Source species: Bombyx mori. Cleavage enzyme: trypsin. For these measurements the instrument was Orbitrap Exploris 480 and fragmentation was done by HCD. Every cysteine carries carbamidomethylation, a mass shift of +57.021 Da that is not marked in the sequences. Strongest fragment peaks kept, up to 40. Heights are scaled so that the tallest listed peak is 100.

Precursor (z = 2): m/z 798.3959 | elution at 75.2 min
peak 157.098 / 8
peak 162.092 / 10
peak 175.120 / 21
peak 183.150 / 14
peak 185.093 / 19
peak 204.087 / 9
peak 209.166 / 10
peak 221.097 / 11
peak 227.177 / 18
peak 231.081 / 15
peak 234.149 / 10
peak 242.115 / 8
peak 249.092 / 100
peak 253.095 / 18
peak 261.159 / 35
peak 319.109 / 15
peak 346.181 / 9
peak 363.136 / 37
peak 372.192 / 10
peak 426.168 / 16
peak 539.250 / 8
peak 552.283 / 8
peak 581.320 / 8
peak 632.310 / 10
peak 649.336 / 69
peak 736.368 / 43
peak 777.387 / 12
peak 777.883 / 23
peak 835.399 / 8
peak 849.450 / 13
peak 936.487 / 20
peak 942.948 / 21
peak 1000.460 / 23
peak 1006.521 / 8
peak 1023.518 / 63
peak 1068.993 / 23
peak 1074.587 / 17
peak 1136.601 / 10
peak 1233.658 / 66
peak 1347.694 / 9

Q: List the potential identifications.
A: M[Oxidation]TNPISSLSPYQNK
Posterior probability: 99%

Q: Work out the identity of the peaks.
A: 185.093: b2-CH4SO | 221.097: a2 | 231.081: b2-H2O | 249.092: b2 | 261.159: y2 | 363.136: b3 | 372.192: y3-NH3 | 552.283: y4 | 632.310: y5-NH3 | 649.336: y5 | 736.368: y6 | 849.450: y7 | 936.487: y8 | 1023.518: y9 | 1136.601: y10 | 1233.658: y11 | 1347.694: y12

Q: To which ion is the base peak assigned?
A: m/z 249.092 = b2; the first 2 residues (MT), charge 1+.

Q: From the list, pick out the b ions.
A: b2 and b3.

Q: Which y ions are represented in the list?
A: y2, y4, y5, y6, y7, y8, y9, y10, y11 and y12.